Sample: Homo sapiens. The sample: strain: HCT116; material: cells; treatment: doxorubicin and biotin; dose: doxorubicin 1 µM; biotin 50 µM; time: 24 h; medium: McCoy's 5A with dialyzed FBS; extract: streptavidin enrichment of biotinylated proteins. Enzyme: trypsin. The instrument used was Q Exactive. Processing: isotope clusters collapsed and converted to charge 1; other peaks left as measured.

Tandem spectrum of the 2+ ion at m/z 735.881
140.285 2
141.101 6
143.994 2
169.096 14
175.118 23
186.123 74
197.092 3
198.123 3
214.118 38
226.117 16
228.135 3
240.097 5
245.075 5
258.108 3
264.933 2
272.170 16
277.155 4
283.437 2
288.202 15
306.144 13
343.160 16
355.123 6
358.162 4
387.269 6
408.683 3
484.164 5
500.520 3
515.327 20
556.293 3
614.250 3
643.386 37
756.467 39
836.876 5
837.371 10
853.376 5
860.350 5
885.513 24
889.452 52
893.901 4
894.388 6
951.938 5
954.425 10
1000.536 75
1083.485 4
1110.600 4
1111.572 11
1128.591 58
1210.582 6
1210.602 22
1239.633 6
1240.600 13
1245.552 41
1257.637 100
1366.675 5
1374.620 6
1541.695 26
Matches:
1. NVEQDELQQVIR	very strong, 99%
Elemental formula: C61H103N19O23 | Explained intensity: 65% | Bonds covered: 10 of 11 | Protein: Protein ITPRID2 (ITPRID2, P28290) | Taxon: Homo sapiens | Order not fixed by the main ion series: N1-V2
Assignments: y(10)+ = 1257.637, y(8)+ = 1000.536, a(2)+ = 186.123, y(9)+ = 1128.591, y(6)+ = 756.467, b(2)+ = 214.118, y(5)+ = 643.386, y(7)+ = 885.513, y(1)+ = 175.118, y(4)+ = 515.327, b(3)+ = 343.160, y(2)+ = 288.202, y(10)-NH3+ = 1240.600, y(9)-NH3+ = 1111.572, y(3)+ = 387.269, y(10)-H2O+ = 1239.633, int EQ-H2O = 240.097, int DE = 245.075, int DEL = 358.162, y(9)-NH3++ = 556.293, int EQ = 258.108, b(2)-NH3+ = 197.092, int QV = 228.135